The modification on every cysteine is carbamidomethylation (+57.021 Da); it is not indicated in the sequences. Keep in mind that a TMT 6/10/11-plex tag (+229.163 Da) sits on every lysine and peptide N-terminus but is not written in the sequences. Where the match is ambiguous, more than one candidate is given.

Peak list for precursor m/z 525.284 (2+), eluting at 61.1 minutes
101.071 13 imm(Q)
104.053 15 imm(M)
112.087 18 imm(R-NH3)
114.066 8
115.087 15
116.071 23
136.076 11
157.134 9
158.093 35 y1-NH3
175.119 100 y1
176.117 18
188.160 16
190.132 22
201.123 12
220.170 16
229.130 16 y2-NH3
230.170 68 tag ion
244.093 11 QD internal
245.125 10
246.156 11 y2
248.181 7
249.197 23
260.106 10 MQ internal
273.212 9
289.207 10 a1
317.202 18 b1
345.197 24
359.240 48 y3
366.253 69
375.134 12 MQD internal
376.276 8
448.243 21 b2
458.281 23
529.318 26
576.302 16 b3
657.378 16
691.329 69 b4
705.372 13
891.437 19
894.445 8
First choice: SMQDLAR, 99%
Molecular formula: C40[13C]4H77N12[15N]O14S
Monoisotopic mass: 1048.5538 Da
Bond coverage: 6 of 6
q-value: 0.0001
From protein: RNA helicase (Mtr4, Q9Y134)
Order not fixed by the main ion series: none

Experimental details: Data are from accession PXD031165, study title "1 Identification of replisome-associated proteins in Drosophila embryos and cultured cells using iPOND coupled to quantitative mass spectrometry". The material is from Drosophila melanogaster. Sample conditions: material: whole embryos; time: 3-5 h after egg laying (post-MZT); extract: iPOND streptavidin pull-down of EdU-labelled nascent chromatin; multiplexed conditions: EdU pulse and thymidine chase replicates. Digestion of the proteins employed trypsin. The fragments were produced by HCD.